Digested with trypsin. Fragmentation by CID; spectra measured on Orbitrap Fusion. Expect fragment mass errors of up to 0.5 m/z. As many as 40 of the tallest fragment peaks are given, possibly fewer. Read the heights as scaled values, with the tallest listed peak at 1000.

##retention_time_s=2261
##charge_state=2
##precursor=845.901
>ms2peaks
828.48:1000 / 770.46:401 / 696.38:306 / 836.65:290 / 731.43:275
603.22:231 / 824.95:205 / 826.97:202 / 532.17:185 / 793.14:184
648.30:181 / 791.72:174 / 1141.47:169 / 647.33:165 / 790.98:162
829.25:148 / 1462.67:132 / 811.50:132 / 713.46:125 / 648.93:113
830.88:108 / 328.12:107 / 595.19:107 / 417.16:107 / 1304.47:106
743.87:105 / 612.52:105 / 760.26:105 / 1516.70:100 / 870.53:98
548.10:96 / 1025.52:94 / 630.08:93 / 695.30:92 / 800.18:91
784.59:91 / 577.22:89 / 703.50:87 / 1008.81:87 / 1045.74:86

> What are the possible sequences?
TQGTYDQHLDDIER (99%)

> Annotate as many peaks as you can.
* 417.16 = y3
* 532.17 = y4
* 647.33 = y5
* 648.30 = b6-H2O
* 731.43 = y12^2
* 760.26 = y6
* 836.65 = precursor-H2O^2
* 1025.52 = y8
* 1141.47 = b10-H2O
* 1516.70 = b13

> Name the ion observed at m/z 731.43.
The peak at m/z 731.43 belongs to y12^2, i.e. the last 12 residues (GTYDQHLDDIER), charge 2+.